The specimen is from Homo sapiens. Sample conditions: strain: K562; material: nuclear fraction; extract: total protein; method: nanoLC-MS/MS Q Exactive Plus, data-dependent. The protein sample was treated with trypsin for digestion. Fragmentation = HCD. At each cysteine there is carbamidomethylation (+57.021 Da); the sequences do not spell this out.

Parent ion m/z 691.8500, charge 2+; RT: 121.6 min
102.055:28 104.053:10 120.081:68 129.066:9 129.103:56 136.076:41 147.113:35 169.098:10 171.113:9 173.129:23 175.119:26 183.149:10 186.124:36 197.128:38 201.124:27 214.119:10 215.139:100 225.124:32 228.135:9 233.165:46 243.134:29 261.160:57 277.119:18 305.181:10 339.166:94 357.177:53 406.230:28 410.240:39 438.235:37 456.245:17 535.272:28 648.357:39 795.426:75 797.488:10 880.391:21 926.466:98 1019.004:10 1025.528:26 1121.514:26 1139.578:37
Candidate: ELNVMFIETSAK isolated at M+1 - 90%
Monoisotopic mass: 1380.6959 Da
Bond coverage: 9 of 11
Assigned peaks: 215.139 -> a2 | 926.466 -> y8 | 339.166 -> b3-H2O | 795.426 -> y7 | 120.081 -> immonium F | 261.160 -> internal FI | 129.103 -> y1-H2O | 357.177 -> b3 | 233.165 -> internal FI-CO | 648.357 -> y6 | 1139.578 -> y10 | 438.235 -> b4-H2O | 186.124 -> internal NV-CO | 147.113 -> y1 | 225.124 -> b2-H2O | 243.134 -> b2 | 406.230 -> y4 | 535.272 -> y5 | 102.055 -> a1 | 201.124 -> y2-NH3 | 1025.528 -> y9 | 456.245 -> b4 | 214.119 -> internal NV | 305.181 -> y3 | 104.053 -> immonium M | 228.135 -> internal LN